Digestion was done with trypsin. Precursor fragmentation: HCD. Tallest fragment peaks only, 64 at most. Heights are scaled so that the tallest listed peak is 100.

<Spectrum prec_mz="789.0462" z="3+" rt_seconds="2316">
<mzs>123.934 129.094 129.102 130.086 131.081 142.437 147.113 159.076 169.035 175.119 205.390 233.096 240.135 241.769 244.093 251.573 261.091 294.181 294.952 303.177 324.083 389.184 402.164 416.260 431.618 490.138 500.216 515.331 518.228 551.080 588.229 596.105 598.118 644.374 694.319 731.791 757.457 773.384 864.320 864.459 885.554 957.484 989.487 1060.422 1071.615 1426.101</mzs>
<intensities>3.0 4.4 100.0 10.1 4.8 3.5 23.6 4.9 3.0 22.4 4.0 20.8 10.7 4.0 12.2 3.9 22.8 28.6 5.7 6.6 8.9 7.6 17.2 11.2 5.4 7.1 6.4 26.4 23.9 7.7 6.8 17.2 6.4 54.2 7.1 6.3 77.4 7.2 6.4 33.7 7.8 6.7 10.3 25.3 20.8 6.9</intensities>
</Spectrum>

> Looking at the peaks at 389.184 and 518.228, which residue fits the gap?
Observed 129.044, residue mass 129.043, matched to glutamate (E).

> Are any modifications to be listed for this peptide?
Yes, namely oxidation on M6.

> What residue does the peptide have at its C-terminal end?
Arginine, i.e. R.

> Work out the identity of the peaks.
175.119 y1 | 233.096 a2 | 261.091 b2 | 303.177 y2 | 389.184 b3 | 416.260 y3 | 500.216 b4-H2O | 515.331 y4 | 518.228 b4 | 644.374 y5 | 731.791 b12-H2O 2+ | 757.457 y6 | 885.554 y7 | 1071.615 y9

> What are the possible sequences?
MEKEEM(ox)EEELGEKIEVLQR (0.99)

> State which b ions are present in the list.
b2, b3 and b4.

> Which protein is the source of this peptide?
Cingulin (CGN, Q9P2M7), residues 594 to 612.